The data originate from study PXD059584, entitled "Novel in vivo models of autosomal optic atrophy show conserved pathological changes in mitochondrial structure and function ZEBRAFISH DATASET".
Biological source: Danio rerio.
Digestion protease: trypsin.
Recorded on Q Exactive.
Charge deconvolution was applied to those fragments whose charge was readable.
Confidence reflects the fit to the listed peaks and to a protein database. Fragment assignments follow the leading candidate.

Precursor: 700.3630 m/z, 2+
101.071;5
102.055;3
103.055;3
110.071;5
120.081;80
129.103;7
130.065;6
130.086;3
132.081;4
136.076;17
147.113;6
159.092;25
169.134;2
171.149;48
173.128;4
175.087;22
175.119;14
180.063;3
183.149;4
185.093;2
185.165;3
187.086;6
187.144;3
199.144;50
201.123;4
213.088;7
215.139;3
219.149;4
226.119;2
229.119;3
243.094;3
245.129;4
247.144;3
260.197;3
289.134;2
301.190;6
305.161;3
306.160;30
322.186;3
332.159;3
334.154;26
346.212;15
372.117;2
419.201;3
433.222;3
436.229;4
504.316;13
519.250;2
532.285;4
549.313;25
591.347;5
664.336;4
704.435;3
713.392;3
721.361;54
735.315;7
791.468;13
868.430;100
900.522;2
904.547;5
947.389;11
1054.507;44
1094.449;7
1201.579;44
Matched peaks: 175.119 y1, 322.186 y2, 436.229 y3, 549.313 y4, 664.336 y5, 721.361 y6, 868.430 y7, 1054.507 y8, 1201.579 y9, 199.144 b2, 346.212 b3, 532.285 b4, 305.161 y2-NH3, 419.201 y3-NH3, 519.250 y8-NH3^2, 171.149 a2, 201.123 int. DL-CO, 219.149 int. VF-CO, 229.119 int. DL, 247.144 int. VF, 306.160 int. FW-CO, 334.154 int. FW, 433.222 int. VFW, 120.081 imm(F), 159.092 imm(W)
First choice: VVFWFGDLNFR
Probability: 99%
Monoisotopic mass: 1398.7085 Da; Matched intensity: 74%; Bonds covered: 9 of 10; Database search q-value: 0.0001; Order taken from the database: none